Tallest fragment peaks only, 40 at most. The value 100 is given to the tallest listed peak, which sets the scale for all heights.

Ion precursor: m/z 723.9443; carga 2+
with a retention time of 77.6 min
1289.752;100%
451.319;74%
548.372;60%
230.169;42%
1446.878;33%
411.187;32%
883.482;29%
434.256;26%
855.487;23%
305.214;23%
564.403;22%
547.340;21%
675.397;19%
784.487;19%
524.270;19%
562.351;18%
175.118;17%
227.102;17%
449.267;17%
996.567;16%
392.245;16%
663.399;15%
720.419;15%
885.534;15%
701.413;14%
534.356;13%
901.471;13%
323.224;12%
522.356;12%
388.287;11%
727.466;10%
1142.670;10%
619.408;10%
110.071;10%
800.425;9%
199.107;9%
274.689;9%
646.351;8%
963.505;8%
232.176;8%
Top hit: [TMTpro]-SGLTGYIK[TMTpro] [near certain]
Mods: a TMTpro tag on the N-terminus and a TMTpro tag on K8
Chemical formula: C54[13C]14H113N11[15N]4O18
Error: +0.1 ppm
Intensity explained: 42%
Cleavages seen: 7 of 7
From protein: Signal recognition particle subunit SRP68 (Srp68, Q8BMA6)
Species: Mus musculus
Neutral mass: 1445.874 Da
Residues whose order the peaks leave open: none
Explained peaks: 451.319 is y1, 564.403 is y2, 727.466 is y3, 784.487 is y4, 885.534 is y5, 392.245 is b1, 449.267 is b2, 562.351 is b3, 663.399 is b4, 720.419 is b5, 883.482 is b6, 996.567 is b7, 534.356 is a3, 855.487 is a6, 1446.878 is precursor, 305.214 is whole tag

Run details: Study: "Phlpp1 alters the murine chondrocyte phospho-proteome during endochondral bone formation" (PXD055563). The material is from Mus musculus. Recorded for this sample: material: chondrocytes; extract: total protein (unenriched); fraction: 04. The digesting enzyme was trypsin. MS instrument: Orbitrap Fusion Lumos.